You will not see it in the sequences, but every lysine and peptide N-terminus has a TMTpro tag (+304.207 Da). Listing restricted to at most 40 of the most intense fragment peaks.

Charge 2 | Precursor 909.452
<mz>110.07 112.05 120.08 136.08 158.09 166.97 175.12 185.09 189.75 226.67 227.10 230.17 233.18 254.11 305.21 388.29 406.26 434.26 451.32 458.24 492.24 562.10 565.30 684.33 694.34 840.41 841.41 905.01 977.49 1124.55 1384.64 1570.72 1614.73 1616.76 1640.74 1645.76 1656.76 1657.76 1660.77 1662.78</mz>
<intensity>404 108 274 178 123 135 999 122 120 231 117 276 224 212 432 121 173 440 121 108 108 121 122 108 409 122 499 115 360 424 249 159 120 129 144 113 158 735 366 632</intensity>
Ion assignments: [(175.12, "y1"), (492.24, "y4"), (977.49, "y9"), (1124.55, "y10"), (1384.64, "y12"), (434.26, "b1"), (565.30, "b2"), (694.34, "b3"), (841.41, "b4"), (158.09, "y1-NH3"), (406.26, "a1"), (185.09, "int PS"), (120.08, "imm(F)"), (305.21, "cleaved tag")]
Sequence: EMEFPSSLTSTER, confident, 99%
Modifications: only the fixed ones
Chemical formula: C71[13C]7H125N17[15N]2O28S
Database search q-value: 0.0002
Protein: 3'-5' RNA helicase YTHDC2 (YTHDC2, Q9H6S0)
Location: 63-75
Observed mass: 1816.889 Da

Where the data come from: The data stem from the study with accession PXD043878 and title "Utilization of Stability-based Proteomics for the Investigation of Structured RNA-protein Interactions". Sample origin: Homo sapiens. Protein digestion was performed with trypsin. Mass spectrometer: Orbitrap Exploris 480. Fragmentation method: HCD.